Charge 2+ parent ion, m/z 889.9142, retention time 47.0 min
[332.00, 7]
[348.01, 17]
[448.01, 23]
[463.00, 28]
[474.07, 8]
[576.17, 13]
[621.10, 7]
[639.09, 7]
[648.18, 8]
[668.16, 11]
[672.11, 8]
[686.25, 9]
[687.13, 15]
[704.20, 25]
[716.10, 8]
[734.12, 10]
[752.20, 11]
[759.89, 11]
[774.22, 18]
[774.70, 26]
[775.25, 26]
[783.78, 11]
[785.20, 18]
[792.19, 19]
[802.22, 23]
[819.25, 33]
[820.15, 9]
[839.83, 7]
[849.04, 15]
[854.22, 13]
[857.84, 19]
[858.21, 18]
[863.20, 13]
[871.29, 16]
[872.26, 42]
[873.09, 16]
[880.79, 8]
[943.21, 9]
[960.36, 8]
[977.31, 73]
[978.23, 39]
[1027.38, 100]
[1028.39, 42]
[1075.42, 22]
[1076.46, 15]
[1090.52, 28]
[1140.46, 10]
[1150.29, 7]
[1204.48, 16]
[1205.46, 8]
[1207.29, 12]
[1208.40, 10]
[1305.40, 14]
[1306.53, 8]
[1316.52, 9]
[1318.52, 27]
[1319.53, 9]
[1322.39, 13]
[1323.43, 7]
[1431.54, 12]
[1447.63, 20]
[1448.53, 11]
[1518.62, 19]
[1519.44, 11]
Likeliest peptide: M(ox)LAENNLSADQIDGSGK (50%); or M(ox)LAENNLSADQLDGSGK (50%)
Mass alone cannot separate the I and L versions.
Neutral mass: 1777.814 Da
Labelled peaks under the best match:
332.00 → b3
348.01 → y4
463.00 → y5
576.17 → y6
672.11 → b6-NH3
686.25 → y7-H2O
687.13 → y7-NH3
704.20 → y7
759.89 → y15(2+)
774.22 → a7
785.20 → b7-NH3
802.22 → b7
819.25 → y8
820.15 → y8 isotope
871.29 → b8-H2O
872.26 → b8-NH3 or y9-H2O
880.79 → parent-H2O(2+)
943.21 → b9-NH3
960.36 → b9
977.31 → y10
978.23 → y10 isotope
1075.42 → b10
1076.46 → b10 isotope
1090.52 → y11
1204.48 → y12
1205.46 → y12 isotope
1316.52 → b12
1318.52 → y13
1319.53 → y13 isotope
1431.54 → b13
1447.63 → y14
1448.53 → y14 isotope
1518.62 → y15
1519.44 → y15 isotope

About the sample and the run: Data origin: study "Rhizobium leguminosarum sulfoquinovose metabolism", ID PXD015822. The sample derives from Rhizobium cf. leguminosarum. Sample conditions: material: whole cell lysate; treatment: sulfoquinovose. The protein sample was treated with trypsin for digestion. Run on LTQ Orbitrap Elite, fragmented with CID. Fragment m/z values are accurate only to about 0.5.